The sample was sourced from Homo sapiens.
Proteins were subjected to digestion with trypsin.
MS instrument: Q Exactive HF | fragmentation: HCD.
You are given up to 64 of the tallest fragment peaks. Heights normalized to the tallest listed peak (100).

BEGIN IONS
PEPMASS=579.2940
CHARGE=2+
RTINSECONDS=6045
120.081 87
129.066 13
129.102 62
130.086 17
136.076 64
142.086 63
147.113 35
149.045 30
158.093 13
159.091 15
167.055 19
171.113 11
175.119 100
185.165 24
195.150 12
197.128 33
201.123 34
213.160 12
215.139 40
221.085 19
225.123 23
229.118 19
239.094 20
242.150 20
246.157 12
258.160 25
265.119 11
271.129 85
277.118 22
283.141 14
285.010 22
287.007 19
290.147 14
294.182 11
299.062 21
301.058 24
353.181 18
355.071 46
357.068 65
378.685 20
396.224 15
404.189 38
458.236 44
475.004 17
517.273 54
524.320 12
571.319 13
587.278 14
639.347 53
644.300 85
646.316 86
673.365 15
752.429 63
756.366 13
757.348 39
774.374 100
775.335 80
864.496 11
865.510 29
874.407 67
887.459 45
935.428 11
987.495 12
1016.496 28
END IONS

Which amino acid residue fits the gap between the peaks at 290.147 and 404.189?
Gap: 114.042 | Match: asparagine (N) | Residue mass: 114.043

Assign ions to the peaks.
* 142.086 = b1
* 158.093 = y1-NH3
* 175.119 = y1
* 271.129 = b2
* 290.147 = y2
* 378.685 = y6-H2O^2+
* 404.189 = y3
* 517.273 = y4
* 646.316 = y5
* 756.366 = y6-H2O
* 757.348 = y6-NH3
* 774.374 = y6
* 887.459 = y7
* 1016.496 = y8

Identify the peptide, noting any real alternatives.
#1 (+42.01)-VELQELNDR	fairly confident, 90%

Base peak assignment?
Peak at m/z 774.374, assigned y6: the last 6 residues (QELNDR), charge 1+.

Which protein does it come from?
Vimentin (VIM, P08670), residues 105 to 113; number of other genes with the same peptide: 1.

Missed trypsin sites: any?
Zero.

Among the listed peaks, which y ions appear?
y1, y2, y3, y4, y5, y6, y7 and y8.